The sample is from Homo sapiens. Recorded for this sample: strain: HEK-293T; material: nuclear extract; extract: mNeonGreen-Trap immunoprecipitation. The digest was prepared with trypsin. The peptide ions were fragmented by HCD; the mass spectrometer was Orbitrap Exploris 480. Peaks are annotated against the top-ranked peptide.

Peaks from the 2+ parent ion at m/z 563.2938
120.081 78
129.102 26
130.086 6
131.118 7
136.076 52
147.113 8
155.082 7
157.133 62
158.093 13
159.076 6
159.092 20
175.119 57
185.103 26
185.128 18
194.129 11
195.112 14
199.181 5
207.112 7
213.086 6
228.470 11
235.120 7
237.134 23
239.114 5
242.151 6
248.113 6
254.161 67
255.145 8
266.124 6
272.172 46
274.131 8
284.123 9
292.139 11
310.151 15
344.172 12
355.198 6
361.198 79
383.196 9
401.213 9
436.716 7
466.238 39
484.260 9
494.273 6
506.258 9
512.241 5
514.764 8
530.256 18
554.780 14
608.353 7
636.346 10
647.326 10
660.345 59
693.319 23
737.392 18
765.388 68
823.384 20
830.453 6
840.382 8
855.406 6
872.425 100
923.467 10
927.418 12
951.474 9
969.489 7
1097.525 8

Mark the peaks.
y1 +R: 175.12
y2 +W: 361.20
y5 +GIE: 660.35
y7 +PD: 872.43
y7^2: 436.72
y8^2 +R: 514.76
b2 +PR: 254.16
b4 +PD: 466.24
b6 +GI: 636.35
b7 +E: 765.39
b7^2: 383.20
b8 +W: 951.47
y1-17: 158.09
y2-17: 344.17
y7-17: 855.41
y8-17^2: 506.26
b2-17: 237.13
a6: 608.35
a7: 737.39
a8: 923.47
prec-17^2: 554.78
internal-PD: 213.09
imm W: 159.09

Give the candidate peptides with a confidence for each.
PRPDGIEWR - high, 99%

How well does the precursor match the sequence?
That is an error of +0.3 ppm, since the calculated m/z is 563.2936.